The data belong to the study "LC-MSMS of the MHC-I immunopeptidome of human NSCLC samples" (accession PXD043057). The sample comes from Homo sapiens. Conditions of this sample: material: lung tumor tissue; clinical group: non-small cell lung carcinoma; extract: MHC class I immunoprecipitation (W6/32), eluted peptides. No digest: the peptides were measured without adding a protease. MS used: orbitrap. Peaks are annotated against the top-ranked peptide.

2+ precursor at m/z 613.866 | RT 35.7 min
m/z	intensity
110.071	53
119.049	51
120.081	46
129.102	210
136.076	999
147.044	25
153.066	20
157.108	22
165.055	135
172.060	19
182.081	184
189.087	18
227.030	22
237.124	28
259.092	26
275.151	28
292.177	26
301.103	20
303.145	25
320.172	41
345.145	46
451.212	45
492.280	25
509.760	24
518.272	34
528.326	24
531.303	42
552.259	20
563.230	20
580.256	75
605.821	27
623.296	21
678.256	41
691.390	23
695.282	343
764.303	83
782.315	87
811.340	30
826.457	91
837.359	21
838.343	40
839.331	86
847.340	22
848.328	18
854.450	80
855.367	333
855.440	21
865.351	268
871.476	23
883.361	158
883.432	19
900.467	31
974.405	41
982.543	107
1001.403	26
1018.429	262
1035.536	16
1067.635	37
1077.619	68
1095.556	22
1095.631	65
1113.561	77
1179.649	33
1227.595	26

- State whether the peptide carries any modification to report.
  No reportable modification.

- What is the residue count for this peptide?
  The peptide is 9 residues long.

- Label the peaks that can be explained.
  - b4, 528.326
- b5 +Y, 691.390
- b6 +Y, 854.450
- b7 +K, 982.543
- b8 +I, 1095.631
- b8-H2O, 1077.619
- a6, 826.457
- a8, 1067.635
- imm(Y), 136.076

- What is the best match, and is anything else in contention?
  1. KRKDYYKIL: fairly high
Probably co-isolated: RYMEDSTYY [z=2] - y1 182.081, b2 320.172, y2 345.145, b3 451.212, b4 580.256, b5 695.282, b6 782.315, b7 883.361